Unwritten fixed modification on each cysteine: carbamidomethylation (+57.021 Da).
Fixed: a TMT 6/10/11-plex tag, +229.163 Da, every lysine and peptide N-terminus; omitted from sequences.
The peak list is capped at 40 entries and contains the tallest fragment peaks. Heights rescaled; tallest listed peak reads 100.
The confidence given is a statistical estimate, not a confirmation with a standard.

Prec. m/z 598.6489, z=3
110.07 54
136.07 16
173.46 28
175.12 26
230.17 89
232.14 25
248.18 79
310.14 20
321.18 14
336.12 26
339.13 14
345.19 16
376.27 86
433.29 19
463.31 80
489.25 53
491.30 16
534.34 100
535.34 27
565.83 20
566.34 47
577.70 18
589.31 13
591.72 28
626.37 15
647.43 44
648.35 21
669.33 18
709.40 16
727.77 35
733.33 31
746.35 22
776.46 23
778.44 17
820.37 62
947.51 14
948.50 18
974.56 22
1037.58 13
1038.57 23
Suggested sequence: N[Deamidated]GSPM[Oxidation]SPTEIASK
Certainty: 98%
Competing matches: none in contention
Mods: deamidation on N1 and oxidation on M5; Chemical formula: C70[13C]8H130N16[15N]2O27S; Calculated mass: 1792.9283 Da; Precursor mass error: -1.9 ppm; Explained intensity: 46%; Cleavages seen: 9 of 12; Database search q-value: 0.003
What each peak is: 376.27 is y1 | 463.31 is y2 | 534.34 is y3 | 647.43 is y4 | 776.46 is y5 | 974.56 is y7 | 345.19 is b1 | 489.25 is b3 | 733.33 is b5 | 820.37 is b6 | 230.17 is whole tag

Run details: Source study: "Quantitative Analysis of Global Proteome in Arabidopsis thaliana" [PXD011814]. The biological material was derived from Arabidopsis thaliana. Quantitative proteomics of Arabidopsis thaliana seedlings comparing the gr1 mutant with wild type. Samples were TMT 6-plex labelled, pooled and fractionated by high pH reverse-phase HPLC, so each run is one fraction of the mixed sample. Protein cleavage by trypsin. Instrument: Q Exactive, HCD.